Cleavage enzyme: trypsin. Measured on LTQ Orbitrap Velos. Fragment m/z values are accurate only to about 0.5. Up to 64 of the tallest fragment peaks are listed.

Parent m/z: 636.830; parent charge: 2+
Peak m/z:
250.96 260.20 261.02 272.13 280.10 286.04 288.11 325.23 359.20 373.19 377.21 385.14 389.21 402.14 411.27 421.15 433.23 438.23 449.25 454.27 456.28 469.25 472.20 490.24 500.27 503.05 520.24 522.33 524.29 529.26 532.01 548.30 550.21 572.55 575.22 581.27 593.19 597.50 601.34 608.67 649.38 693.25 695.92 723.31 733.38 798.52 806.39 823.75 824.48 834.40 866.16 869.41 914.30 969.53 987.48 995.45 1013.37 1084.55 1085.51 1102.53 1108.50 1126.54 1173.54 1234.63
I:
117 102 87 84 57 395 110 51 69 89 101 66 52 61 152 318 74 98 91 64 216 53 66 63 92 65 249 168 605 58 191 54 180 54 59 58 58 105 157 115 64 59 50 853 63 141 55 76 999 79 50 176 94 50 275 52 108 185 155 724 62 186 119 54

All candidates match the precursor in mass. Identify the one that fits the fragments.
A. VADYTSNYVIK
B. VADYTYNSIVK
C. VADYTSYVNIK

Candidate A. How many b and y ions does each candidate match? 14 for A, 11 for B and 11 for C.

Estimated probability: 99%
Identified fragments:
260.20 → y2
359.20 → y3
522.33 → y4
723.31 → y6
824.48 → y7
987.48 → y8
1102.53 → y9
1173.54 → y10
286.04 → b3
449.25 → b4
550.21 → b5
914.30 → b8
1013.37 → b9
1126.54 → b10
806.39 → y7-H2O
969.53 → y8-H2O
1084.55 → y9-H2O
733.38 → b7-H2O
995.45 → b9-H2O
1108.50 → b10-H2O
421.15 → a4